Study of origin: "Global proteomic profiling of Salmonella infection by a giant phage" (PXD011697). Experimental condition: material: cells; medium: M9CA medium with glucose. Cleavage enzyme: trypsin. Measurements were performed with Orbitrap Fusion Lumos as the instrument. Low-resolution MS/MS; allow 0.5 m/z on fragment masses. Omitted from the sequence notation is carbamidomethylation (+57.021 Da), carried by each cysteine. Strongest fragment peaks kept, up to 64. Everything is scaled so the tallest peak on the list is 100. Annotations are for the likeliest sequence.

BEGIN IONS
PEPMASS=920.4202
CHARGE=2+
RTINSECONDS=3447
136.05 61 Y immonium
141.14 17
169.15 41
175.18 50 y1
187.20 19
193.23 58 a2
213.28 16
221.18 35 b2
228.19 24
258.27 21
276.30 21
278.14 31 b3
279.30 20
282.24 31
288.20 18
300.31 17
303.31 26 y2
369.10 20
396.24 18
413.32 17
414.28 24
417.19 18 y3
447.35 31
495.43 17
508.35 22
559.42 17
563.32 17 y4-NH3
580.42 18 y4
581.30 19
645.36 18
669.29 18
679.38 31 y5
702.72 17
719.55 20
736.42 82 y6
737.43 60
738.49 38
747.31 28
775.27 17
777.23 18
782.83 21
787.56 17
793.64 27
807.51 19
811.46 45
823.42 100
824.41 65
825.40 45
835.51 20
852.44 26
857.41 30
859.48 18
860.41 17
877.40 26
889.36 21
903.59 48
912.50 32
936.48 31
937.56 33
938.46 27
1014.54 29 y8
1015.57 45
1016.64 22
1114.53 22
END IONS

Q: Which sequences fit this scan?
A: GYGYGNDVYDGVYNKR
Probability: 0.99

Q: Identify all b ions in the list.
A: b2 and b3.

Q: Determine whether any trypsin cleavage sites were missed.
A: Missed after K15; count 1.

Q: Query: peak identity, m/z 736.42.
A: The peak at m/z 736.42 is the ion y6, which here means the last 6 residues (GVYNKR), charge 1+.

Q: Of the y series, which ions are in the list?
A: y1, y2, y3, y4, y5, y6 and y8.